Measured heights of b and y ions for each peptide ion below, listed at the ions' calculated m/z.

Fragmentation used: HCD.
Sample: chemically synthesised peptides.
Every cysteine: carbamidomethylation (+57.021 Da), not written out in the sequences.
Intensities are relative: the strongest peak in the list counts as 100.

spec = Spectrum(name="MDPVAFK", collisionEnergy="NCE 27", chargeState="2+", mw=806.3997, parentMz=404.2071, peak_list=[
    (147.113,9,"y1"),
    (247.075,44,"b2"),
    (281.173,90,"y5(2+)"),
    (294.181,18,"y2"),
    (338.687,1,"y6(2+)"),
    (344.127,1,"b3"),
    (365.218,34,"y3"),
    (443.196,1,"b4"),
    (464.287,13,"y4"),
    (514.233,1,"b5"),
    (561.340,100,"y5"),
    (661.301,1,"b6"),
    (676.366,21,"y6")
])

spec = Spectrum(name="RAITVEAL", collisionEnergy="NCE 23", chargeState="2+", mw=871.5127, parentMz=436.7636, peak_list=[
    (132.102,38,"y1"),
    (203.139,35,"y2"),
    (271.176,2,"b5(2+)"),
    (332.182,2,"y3"),
    (335.698,11,"b6(2+)"),
    (341.230,2,"b3"),
    (371.216,4,"b7(2+)"),
    (442.277,7,"b4"),
    (541.346,30,"b5"),
    (670.388,100,"b6"),
    (741.425,68,"b7")
])

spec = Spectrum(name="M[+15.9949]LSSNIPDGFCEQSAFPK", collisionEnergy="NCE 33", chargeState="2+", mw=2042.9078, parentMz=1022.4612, peak_list=[
    (147.113,3,"y1"),
    (244.166,23,"y2"),
    (261.127,46,"b2"),
    (348.159,19,"b3"),
    (391.234,9,"y3"),
    (435.191,3,"b4"),
    (462.271,2,"y4"),
    (549.234,20,"b5"),
    (549.303,5,"y5"),
    (662.318,31,"b6"),
    (677.362,7,"y6"),
    (691.806,7,"y12(2+)"),
    (806.404,5,"y7"),
    (966.435,9,"y8"),
    (1113.503,4,"y9"),
    (1170.525,19,"y10"),
    (1285.552,5,"y11"),
    (1382.604,100,"y12"),
    (1495.689,4,"y13"),
    (1609.732,1,"y14")
])

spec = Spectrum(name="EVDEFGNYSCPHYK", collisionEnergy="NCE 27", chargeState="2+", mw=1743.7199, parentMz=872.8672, peak_list=[
    (147.113,7,"y1"),
    (310.176,13,"y2"),
    (447.235,11,"y3"),
    (473.188,24,"b4"),
    (544.288,46,"y4"),
    (758.812,12,"y12(2+)"),
    (791.350,40,"y6"),
    (808.346,11,"y13(2+)"),
    (954.414,39,"y7"),
    (1068.457,25,"y8"),
    (1125.478,100,"y9"),
    (1272.547,52,"y10"),
    (1516.616,13,"y12")
])

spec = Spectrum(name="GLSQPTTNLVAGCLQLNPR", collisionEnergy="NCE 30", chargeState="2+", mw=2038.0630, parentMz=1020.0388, peak_list=[
    (171.113,23,"b2"),
    (175.119,5,"y1"),
    (258.145,7,"b3"),
    (272.172,35,"y2"),
    (386.215,23,"y3"),
    (483.256,1,"b5"),
    (499.299,20,"y4"),
    (584.304,2,"b6"),
    (627.357,16,"y5"),
    (685.352,2,"b7"),
    (740.441,10,"y6"),
    (799.394,1,"b8"),
    (827.441,15,"y15(2+)"),
    (891.470,3,"y16(2+)"),
    (900.472,12,"y7"),
    (912.479,4,"b9"),
    (957.493,59,"y8"),
    (1028.531,100,"y9"),
    (1127.599,61,"y10"),
    (1240.683,20,"y11"),
    (1354.726,20,"y12"),
    (1455.774,12,"y13"),
    (1556.821,5,"y14"),
    (1653.863,29,"b16"),
    (1653.874,29,"y15")
])